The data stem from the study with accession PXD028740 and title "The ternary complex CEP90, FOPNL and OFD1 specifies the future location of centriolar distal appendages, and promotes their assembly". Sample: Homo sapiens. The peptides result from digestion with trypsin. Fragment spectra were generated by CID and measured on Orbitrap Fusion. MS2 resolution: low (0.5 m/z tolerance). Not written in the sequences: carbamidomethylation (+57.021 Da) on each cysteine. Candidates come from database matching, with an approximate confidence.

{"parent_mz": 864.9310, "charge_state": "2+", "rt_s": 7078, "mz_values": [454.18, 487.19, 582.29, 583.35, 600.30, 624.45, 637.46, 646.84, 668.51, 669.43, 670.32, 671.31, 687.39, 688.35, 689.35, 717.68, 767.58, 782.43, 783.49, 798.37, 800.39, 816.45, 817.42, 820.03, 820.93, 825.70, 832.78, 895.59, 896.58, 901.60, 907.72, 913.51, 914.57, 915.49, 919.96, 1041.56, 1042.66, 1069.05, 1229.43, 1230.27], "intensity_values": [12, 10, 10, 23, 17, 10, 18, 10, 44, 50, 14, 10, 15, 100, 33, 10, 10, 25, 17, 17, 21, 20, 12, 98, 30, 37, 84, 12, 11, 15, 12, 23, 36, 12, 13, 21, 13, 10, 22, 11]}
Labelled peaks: 688.35 is y6, 816.45 is y7, 487.19 is b4, 600.30 is b5, 687.39 is b6, 800.39 is b7, 913.51 is b8, 1041.56 is b9, 798.37 is y7-H2O, 582.29 is b5-H2O, 669.43 is b6-H2O, 782.43 is b7-H2O, 895.59 is b8-H2O, 689.35 is y6 iso1, 817.42 is y7 iso1
Best hit: EVEEISLLQPQVEES (0.90)
Modified residues: none
Chemical formula: C74H121N17O30
Monoisotopic mass: 1727.8465 Da
Precursor mass error: +0.5 ppm
Bonds covered: 6 of 14
Organism: Homo sapiens
Termini: one end was not made by the enzyme
Order not shown by the fragments: E1-E4, P10-S15